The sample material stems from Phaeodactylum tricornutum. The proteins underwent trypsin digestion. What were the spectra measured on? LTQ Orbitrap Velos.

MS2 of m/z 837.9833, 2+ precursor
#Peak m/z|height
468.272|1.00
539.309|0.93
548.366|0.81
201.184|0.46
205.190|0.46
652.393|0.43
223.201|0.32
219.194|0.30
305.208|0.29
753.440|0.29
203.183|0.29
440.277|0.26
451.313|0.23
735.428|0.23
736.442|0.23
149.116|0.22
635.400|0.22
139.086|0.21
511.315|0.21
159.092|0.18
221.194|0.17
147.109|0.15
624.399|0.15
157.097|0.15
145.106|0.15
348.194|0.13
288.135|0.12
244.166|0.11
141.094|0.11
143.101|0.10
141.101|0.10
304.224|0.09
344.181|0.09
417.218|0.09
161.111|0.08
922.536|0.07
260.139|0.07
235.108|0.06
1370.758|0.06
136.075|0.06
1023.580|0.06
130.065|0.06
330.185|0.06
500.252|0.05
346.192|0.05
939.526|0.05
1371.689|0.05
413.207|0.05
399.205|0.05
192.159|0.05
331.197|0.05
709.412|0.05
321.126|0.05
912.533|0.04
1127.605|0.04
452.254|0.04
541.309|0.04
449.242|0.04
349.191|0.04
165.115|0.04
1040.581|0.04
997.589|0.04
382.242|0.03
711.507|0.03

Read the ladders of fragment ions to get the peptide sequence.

With a charge of 2+, the precursor at m/z 837.9833 amounts to 1673.952 Da as a neutral molecule.

Stepping through the y ions from the C-terminus, beginning from water plus a proton (19.018):
y1 451.313: +432.295 = K(+304.21)
y2 548.366: +97.053 = P
y3 635.400: +87.034 = S
y4 736.442: +101.042 = T
y5 922.536: +186.094 = W
y6 1023.580: +101.044 = T
What remains between the final y ion and the whole peptide (MH+)? 651.38 = a gap of unknown composition

Starting from a proton (1.007), the b series reads from the N-terminus:
b1 468.272: +467.265 = Y with the terminal +304.21
b2 539.309: +71.037 = A
b3 652.393: +113.084 = L/I
b4 753.440: +101.047 = T
b5 939.526: +186.086 = W
b6 1040.581: +101.055 = T
b7 1127.605: +87.024 = S
Last b ion to whole peptide (MH+, less water): 529.34 = perhaps K(+304.21) + P (order unknown)

[+304.2054]-YAITWTSPK[+304.2054] is the matched peptide, and its calculated mass is 1673.960 Da. The steps do not tell L from I, so the letters chosen there are not shown by the ladders.

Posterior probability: 0.99
Assigned peaks: imm(Y) (136.075), imm(W) (159.092), int(TW-CO) (260.139), int(TW) (288.135), whole tag (305.208), a1+ (440.277), y1+ (451.313), b1+ (468.272), a2+ (511.315), b2+ (539.309), y2+ (548.366), a3+ (624.399), y3+ (635.400), b3+ (652.393), b4-H2O+ (735.428), y4+ (736.442), b4+ (753.440), y5+ (922.536), b5+ (939.526), y6+ (1023.580), b6+ (1040.581), b7+ (1127.605)